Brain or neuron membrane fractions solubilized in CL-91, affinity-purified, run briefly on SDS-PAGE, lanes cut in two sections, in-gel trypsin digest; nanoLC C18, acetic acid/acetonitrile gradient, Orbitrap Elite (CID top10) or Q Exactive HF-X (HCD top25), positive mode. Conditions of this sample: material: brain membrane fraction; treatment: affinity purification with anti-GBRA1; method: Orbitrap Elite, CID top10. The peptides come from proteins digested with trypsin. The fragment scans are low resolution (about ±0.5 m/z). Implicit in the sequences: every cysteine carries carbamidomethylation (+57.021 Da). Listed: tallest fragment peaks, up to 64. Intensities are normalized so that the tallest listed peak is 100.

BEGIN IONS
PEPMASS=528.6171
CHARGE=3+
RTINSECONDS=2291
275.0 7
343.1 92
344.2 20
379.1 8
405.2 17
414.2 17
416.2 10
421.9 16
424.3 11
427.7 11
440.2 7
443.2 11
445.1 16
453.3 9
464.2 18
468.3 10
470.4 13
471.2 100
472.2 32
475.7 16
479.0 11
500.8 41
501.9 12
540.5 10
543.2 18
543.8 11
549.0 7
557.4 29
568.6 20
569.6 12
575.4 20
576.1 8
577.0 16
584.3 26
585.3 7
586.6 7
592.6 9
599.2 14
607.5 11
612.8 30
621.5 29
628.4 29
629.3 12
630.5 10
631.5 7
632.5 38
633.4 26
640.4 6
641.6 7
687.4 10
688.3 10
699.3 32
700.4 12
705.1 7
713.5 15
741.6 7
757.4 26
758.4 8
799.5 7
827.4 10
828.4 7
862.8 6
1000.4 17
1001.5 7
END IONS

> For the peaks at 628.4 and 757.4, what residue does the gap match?
The peaks are 129.0 apart, matching glutamate (E) with residue mass 129.0.

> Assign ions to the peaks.
343.1 y3, 471.2 y4, 584.3 y5, 699.3 y6, 827.4 y7, 414.2 y7++, 479.0 y8++, 713.5 y12++, 416.2 b4, 628.4 b6, 757.4 b7, 379.1 b7++, 443.2 b8++, 1000.4 b9, 500.8 b9++, 557.4 b10++, 621.5 b11++, 453.3 y4-H2O, 640.4 y11-H2O++, 472.2 y4 isotope, 585.3 y5 isotope, 629.3 b6 isotope, 700.4 y6 isotope, 758.4 b7 isotope, 1001.5 b9 isotope

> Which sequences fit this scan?
SAKELVEQDIQPAR
Probability correct: 99%

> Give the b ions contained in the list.
b4, b6, b7, b8, b9, b10 and b11.

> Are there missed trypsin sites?
Cleavage did not occur after K3; the total is 1.

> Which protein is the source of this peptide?
Neuroligin-3 (Nlgn3, Q8BYM5, Mus musculus), residues 333 to 346 (not unique: other genes encoding it, 2).

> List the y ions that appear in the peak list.
y3, y4, y5, y6, y7, y8 and y12.